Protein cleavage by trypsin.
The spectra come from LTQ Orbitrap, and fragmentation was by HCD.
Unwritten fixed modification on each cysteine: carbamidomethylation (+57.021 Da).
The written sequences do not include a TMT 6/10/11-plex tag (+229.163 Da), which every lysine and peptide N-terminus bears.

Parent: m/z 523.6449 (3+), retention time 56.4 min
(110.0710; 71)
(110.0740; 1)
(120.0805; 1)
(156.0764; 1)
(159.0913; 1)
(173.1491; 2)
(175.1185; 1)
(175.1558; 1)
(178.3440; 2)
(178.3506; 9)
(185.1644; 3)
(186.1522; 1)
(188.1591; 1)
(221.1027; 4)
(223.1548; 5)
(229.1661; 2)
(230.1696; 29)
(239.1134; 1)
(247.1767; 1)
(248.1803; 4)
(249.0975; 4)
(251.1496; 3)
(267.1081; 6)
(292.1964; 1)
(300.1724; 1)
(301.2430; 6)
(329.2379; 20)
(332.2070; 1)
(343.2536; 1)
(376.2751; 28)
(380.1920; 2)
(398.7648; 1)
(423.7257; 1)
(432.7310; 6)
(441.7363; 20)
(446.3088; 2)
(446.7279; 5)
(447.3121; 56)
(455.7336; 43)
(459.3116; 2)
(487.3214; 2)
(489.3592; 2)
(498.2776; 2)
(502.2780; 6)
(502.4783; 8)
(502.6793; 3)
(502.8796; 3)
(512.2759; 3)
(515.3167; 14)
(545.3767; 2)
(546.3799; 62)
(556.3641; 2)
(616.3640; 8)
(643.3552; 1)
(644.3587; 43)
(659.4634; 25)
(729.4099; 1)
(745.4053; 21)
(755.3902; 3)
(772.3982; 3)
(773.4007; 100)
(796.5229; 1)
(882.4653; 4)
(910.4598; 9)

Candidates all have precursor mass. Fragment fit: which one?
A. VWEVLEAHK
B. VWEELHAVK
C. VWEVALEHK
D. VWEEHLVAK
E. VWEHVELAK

Answer: D, VWEEHLVAK. Number of matched b and y ions: 4 for A, 9 for B, 4 for C, 13 for D and 5 for E.

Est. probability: 99%
Matched peaks: {"773.4007": "b4", "110.0710": "Imm-H", "546.3799": "y3", "447.3121": "y2", "455.7336": "b5²⁺", "644.3587": "b3", "230.1696": "intact tag", "376.2751": "y1", "659.4634": "y4", "745.4053": "a4", "329.2379": "b1", "515.3167": "b2", "910.4598": "b5", "616.3640": "a3", "267.1081": "EH internal", "301.2430": "a1", "223.1548": "HL-CO internal", "446.7279": "b5-H2O²⁺", "249.0975": "EH-H2O internal", "882.4653": "a5", "251.1496": "HL internal", "512.2759": "b6²⁺", "755.3902": "b4-H2O", "487.3214": "a2", "380.1920": "EHL internal", "159.0913": "Imm-W", "796.5229": "y5", "398.7648": "y5²⁺", "239.1134": "EH-CO internal"}